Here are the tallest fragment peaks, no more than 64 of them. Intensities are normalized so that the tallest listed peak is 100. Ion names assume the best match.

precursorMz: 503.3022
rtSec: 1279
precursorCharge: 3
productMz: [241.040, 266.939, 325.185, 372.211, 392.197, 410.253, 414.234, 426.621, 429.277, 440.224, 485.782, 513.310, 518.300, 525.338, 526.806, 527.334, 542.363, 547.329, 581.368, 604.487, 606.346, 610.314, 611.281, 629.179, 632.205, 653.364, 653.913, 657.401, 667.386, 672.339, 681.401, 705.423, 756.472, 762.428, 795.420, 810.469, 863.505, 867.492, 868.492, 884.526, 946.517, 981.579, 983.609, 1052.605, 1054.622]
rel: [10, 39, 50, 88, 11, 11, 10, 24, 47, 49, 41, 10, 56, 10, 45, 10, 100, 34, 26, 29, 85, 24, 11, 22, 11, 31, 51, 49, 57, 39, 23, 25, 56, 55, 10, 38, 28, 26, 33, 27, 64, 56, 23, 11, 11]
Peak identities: 429.277: y_4 | 542.363: y_5 +I | 657.401: y_6 +D | 756.472: y_7 +V | 884.526: y_8 +Q | 981.579: y_9 +P | 1052.605: y_10 +A | 526.806: y_10²⁺ | 681.401: b_13²⁺ | 525.338: y_5-NH3 | 867.492: y_8-NH3 | 518.300: y_10-NH3²⁺
Peptide: VDIKAPQVDIKGPK [confident]
Modified residues: none
Backbone bonds with an ion: 8 of 13
Protein's organism: Ovis aries
Precursor neutral mass: 1506.885 Da

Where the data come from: In terms of species, the sample is from Ovis aries. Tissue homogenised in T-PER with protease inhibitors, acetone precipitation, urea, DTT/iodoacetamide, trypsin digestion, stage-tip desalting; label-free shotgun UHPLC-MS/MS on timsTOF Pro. Enzymatic digestion was performed using trypsin. The peptides were measured on timsTOF Pro.